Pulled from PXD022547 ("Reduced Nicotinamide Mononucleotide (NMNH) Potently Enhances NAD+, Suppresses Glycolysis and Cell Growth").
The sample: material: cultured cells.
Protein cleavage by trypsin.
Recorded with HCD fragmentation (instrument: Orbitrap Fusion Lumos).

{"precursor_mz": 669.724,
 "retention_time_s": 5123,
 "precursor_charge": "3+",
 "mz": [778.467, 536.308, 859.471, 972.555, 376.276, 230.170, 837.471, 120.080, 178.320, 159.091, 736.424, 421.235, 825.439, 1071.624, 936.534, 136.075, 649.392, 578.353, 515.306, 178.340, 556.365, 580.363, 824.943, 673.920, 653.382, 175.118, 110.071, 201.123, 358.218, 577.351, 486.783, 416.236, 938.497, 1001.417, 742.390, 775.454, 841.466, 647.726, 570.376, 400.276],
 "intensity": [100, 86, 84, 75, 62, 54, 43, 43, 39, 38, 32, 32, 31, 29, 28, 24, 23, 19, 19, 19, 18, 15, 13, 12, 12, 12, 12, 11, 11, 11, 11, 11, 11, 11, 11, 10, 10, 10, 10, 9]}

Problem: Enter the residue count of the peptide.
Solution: Residues: 15.

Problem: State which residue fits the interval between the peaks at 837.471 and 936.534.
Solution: A residue mass of 99.068, that of valine (V), matches the observed gap of 99.063.

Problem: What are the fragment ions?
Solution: y1 +K(tmt) at 376.276, y2 +C(cam) at 536.308, y3 +L at 649.392, y4 +S at 736.424, y5 +T at 837.471, y6 +V at 936.534, b2 +(tmt)-GL at 400.276, b3 +D at 515.306, b7 at 859.471, b8 +L at 972.555, b9 +V at 1071.624, b7-H2O at 841.466, internal LS at 201.123, tag ion at 230.170

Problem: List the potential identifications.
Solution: (tmt)-GLDLSSGLVVTSLC(cam)K(tmt)
ID confidence: 99%

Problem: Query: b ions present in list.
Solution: b2, b3, b7, b8 and b9.

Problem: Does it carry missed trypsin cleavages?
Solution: No missed cleavages.

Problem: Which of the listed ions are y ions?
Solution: y1, y2, y3, y4, y5 and y6.